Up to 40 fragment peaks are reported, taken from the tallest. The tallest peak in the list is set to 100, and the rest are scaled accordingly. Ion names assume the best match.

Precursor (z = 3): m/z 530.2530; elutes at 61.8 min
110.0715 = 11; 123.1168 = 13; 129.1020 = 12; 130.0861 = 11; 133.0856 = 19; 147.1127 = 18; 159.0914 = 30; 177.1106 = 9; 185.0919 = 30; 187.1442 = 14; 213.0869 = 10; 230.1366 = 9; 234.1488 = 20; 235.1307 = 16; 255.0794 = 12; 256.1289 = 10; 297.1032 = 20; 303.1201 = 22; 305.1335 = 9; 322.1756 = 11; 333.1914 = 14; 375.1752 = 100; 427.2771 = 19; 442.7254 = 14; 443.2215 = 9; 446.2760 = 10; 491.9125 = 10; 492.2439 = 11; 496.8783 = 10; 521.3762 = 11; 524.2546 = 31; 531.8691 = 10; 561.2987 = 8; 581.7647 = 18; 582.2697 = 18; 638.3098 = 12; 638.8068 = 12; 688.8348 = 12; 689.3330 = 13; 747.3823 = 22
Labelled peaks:
ion	m/z
imm(H)	110.0715
y1-18	129.1020
y1-17	130.0861
y1	147.1127
imm(W)	159.0914
a2	185.0919
b2	213.0869
y2	333.1914
y6^2	442.7254
y3	446.2760
y11^3	491.9125
y11^3 M+1	492.2439
y7^2	524.2546
y4	561.2987
y8^2	581.7647
y8^2 M+1	582.2697
y9^2	638.3098
y9^2 M+1	638.8068
y10^2	688.8348
y10^2 M+1	689.3330
y5	747.3823
Call: DPTLDYHWDLWK
Estimated confidence: 99%
Protein match: Cathepsin S (Ctss, O70370) | Species: Mus musculus | Precursor neutral mass: 1587.737 Da | Order taken from the database: none

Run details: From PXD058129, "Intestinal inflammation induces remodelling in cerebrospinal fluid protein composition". The sample was taken from Mus musculus. Protease used: trypsin. Mass spectrometer: Q Exactive.